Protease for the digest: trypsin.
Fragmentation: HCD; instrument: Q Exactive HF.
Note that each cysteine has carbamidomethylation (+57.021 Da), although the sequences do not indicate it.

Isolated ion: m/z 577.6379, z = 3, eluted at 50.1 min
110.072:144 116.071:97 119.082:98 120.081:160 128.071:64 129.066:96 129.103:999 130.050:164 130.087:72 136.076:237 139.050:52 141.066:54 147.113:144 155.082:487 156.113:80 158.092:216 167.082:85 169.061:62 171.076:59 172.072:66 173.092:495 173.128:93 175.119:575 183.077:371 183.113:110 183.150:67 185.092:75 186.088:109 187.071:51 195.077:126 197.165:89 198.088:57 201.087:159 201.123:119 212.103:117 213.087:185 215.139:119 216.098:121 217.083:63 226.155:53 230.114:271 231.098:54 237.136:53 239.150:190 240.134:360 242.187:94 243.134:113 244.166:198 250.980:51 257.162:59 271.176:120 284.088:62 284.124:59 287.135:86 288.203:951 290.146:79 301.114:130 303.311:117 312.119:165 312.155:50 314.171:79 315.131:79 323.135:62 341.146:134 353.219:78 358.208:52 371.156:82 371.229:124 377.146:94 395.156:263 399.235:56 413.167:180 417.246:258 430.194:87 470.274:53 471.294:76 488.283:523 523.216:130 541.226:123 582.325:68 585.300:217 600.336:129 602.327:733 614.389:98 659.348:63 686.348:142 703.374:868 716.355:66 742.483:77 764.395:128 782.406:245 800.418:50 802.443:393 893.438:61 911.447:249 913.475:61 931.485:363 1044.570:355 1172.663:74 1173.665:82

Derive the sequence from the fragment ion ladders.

The 3+ precursor at m/z 577.6379 corresponds to a neutral mass of 1729.892 Da.

From a start of water plus a proton (19.018), the y ions read from the C-terminal end:
y1 175.119: +156.101 = R
y2 288.203: +113.084 = L/I
y3 417.246: +129.043 = E
y4 488.283: +71.037 = A
y5 602.327: +114.044 = N
y6 703.374: +101.047 = T
y7 802.443: +99.069 = V
y8 931.485: +129.042 = E
y9 1044.570: +113.085 = L/I
y10 1172.663: +128.093 = K
Remainder from the last y ion to MH+: 558.24 = an unread stretch

b-ion series, N-terminus onward, starting at 1.007 (a proton):
b2 201.087: +200.080 = tentatively A + E, order unknown
b? 800.418: +599.331 = an unread stretch

Joining the ladders at b 201.087 and y 1172.663: 358.16 = an unread stretch

The steps fix [gap 200.080][gap 358.16]KLEVTNAELR, where a mass stands for residues that they leave open. L is written for L/I.

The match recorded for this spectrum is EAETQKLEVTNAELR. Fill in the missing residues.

Gap 200.080 -> EA (200.080)
Gap 358.16 -> ETQ (358.149)
Total: 1729.885 Da calculated, 1729.892 Da from the precursor.

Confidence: secure, 99%
Peak identities: 158.092 (y1-NH3); 173.092 (a2); 173.128 (internal VT-CO); 175.119 (y1); 183.077 (b2-H2O); 183.113 (internal VT-H2O); 186.088 (internal NA); 198.088 (internal TN-H2O); 201.087 (b2); 201.123 (internal VT); 212.103 (internal TQ-H2O); 213.087 (internal ET-H2O); 215.139 (internal LE-CO); 216.098 (internal TN); 230.114 (internal TQ); 231.098 (internal ET); 242.187 (internal KL); 243.134 (internal LE); 257.162 (internal QK); 271.176 (y2-NH3); 287.135 (internal TNA); 288.203 (y2); 312.119 (b3-H2O); 314.171 (internal AEL); 315.131 (internal NAE); 353.219 (internal KLE-H2O); 358.208 (internal TQK); 371.229 (internal KLE); 399.235 (y3-H2O); 413.167 (b4-H2O); 417.246 (y3); 430.194 (internal AETQ); 470.274 (y4-H2O); 471.294 (internal TQKL); 488.283 (y4); 541.226 (b5-H2O); 585.300 (y5-NH3); 602.327 (y5); 686.348 (y6-NH3); 703.374 (y6); 782.406 (b7-H2O); 800.418 (b7); 802.443 (y7); 911.447 (b8-H2O); 913.475 (y8-H2O); 931.485 (y8); 1044.570 (y9); 1172.663 (y10); 1173.665 (y10 iso1)